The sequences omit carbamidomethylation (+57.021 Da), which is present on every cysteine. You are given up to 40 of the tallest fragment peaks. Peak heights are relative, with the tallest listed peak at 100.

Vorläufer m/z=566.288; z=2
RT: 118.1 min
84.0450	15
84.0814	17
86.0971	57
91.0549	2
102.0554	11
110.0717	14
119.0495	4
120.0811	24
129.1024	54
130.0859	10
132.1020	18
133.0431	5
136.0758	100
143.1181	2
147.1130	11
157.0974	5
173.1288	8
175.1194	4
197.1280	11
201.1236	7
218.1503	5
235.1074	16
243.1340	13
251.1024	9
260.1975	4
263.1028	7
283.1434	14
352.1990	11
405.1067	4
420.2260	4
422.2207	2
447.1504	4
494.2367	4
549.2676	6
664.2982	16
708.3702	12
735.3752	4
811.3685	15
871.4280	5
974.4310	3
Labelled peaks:
y1: 132.1020
b3: 352.1990
b6: 708.3702
b7: 871.4280
y2-H2O: 243.1340
b2-H2O: 197.1280
internal-HLQD: 494.2367
immonium E-H2O: 84.0450
immonium L/I: 86.0971
immonium E: 102.0554
immonium H: 110.0717
immonium Y: 136.0758
Call: ITHLQDYEI [confident]
Chemical formula: C51H78N12O17; Intensity explained: 51%; Backbone bonds with an ion: 4 of 8; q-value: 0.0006
Likely co-fragmented peptide: GVYFDECLK (2+, m/z 565.76): y1 147.1130, b2 157.0974, y2 260.1975, y3 420.2260, y4 549.2676, y5 664.2982, y6 811.3685, y7 974.4310

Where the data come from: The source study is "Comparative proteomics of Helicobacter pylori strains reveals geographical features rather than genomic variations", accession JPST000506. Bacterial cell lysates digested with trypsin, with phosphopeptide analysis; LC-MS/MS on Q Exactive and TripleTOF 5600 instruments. The digestion used trypsin.